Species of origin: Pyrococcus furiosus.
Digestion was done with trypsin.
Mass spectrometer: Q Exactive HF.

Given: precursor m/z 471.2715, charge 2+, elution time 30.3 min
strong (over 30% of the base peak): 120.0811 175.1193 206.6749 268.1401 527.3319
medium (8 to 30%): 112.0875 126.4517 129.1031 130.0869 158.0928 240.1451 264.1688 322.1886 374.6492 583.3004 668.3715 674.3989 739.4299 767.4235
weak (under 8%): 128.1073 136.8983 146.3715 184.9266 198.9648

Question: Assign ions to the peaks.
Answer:
* 175.1193 = y1
* 527.3319 = y5
* 264.1688 = y5^2
* 674.3989 = y6
* 268.1401 = b2
* 583.3004 = b5
* 767.4235 = b7
* 158.0928 = y1-17
* 240.1451 = a2
* 739.4299 = a7
* 112.0875 = R-17 immonium
* 120.0811 = F immonium

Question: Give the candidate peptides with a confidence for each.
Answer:
1) [Gln->pyro-Glu]-QRFPALAR [confident, 99%]